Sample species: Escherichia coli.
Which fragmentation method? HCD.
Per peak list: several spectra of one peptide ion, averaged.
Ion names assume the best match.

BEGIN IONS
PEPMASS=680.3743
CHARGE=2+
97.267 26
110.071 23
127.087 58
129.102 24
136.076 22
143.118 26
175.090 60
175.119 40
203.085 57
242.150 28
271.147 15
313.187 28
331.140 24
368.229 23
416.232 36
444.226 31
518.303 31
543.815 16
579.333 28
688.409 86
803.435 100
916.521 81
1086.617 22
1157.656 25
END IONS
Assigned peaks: 175.119 y1 +R | 518.303 y4 +SQK | 688.409 y6 +GI | 803.435 y7 +D | 916.521 y8 +I | 1086.617 y10 +GL | 543.815 y10++ | 1157.656 y11 +A | 579.333 y11++ | 203.085 b2 +AM | 331.140 b4 +AG | 444.226 b5 +L | 175.090 a2 | 416.232 a5 | 242.150 AGL internal
Proposed peptide: AMAGLIDGISQKR
Confidence in the match: 99%
Other candidates: -
Modifications: none
Monoisotopic mass: 1358.7340 Da
Bonds covered: 8 of 12